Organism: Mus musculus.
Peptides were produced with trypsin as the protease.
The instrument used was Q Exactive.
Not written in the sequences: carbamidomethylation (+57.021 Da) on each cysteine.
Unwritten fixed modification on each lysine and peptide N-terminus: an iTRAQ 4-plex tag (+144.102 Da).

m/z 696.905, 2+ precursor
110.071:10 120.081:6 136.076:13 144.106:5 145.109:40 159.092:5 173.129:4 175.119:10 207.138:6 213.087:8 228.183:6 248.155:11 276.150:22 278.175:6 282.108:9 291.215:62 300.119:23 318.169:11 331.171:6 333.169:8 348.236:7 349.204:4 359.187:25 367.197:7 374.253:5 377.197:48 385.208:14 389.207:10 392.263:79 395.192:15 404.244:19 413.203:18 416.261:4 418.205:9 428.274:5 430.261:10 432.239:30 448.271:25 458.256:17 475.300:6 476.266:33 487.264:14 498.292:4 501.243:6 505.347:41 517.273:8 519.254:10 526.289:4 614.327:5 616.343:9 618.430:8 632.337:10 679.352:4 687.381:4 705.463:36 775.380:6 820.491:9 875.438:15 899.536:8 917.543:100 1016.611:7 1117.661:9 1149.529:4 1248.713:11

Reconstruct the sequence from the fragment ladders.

Precursor m/z 696.905 at 2+ works out to 1391.795 Da neutral mass.

y series (read from the C-terminus; start 19.018, water plus a proton):
y1 291.215: +272.197 = K(+144.10)
y2 392.263: +101.048 = T
y3 505.347: +113.084 = L/I
y4 618.430: +113.083 = L/I
y5 705.463: +87.033 = S
y6 820.491: +115.028 = D
y7 917.543: +97.052 = P
y8 1016.611: +99.068 = V
y9 1117.661: +101.050 = T
MH+ - last y ion: 275.14 = M with the terminal +144.10

b-ion series, N-terminus onward, starting at 1.007 (a proton):
b1 276.150: +275.143 = M with the terminal +144.10
b2 377.197: +101.047 = T
b3 476.266: +99.069 = V
b(n) 775.380: +299.114 = residues not identified by this step

Peptide matched to the spectrum: MTVPDSIITK, computed mass 1391.794 Da. The masses do not tell L from I, so that choice is not read from the ladders.

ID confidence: very high, 99%
Peak annotations: 145.109 [tag ion] | 213.087 [int PD] | 248.155 [a1] | 276.150 [b1] | 282.108 [int PDS-H2O] | 291.215 [y1] | 300.119 [int PDS] | 349.204 [a2] | 359.187 [b2-H2O] | 374.253 [y2-H2O] | 377.197 [b2] | 392.263 [y2] | 413.203 [int TVPD] | 448.271 [a3] | 458.256 [b3-H2O] | 476.266 [b3] | 505.347 [y3] | 526.289 [int PDSII] | 618.430 [y4] | 705.463 [y5] | 775.380 [b6] | 820.491 [y6] | 899.536 [y7-H2O] | 917.543 [y7] | 1016.611 [y8] | 1117.661 [y9]